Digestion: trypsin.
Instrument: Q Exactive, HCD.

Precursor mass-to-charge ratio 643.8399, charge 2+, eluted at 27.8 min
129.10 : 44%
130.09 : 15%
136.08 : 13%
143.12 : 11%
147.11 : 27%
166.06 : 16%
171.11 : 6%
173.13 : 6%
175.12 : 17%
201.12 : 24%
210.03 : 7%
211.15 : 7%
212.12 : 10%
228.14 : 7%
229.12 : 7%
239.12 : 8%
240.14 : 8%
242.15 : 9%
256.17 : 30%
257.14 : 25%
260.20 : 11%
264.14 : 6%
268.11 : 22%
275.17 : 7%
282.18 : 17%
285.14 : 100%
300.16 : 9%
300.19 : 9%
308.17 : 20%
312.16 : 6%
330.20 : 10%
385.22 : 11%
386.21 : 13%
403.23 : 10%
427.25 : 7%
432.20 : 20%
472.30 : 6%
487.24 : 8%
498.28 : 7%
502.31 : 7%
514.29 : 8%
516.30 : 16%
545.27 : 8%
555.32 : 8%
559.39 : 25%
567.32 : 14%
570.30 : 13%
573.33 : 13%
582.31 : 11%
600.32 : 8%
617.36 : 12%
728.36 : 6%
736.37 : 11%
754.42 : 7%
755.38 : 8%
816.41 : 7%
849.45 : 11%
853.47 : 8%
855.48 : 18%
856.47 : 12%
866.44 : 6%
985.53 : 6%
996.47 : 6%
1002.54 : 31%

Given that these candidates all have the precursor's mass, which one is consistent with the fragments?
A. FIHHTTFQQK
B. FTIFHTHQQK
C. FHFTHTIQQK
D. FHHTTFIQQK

The answer is C. Matched b and y ions: 4 for A, 4 for B, 10 for C and 6 for D.

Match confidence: 0.99
Matched peaks: 147.11 y1 | 275.17 y2 | 403.23 y3 | 617.36 y5 | 754.42 y6 | 855.48 y7 | 1002.54 y8 | 570.30 y9++ | 285.14 b2 | 432.20 b3 | 129.10 y1-H2O | 130.09 y1-NH3 | 385.22 y3-H2O | 866.44 b7-H2O | 257.14 a2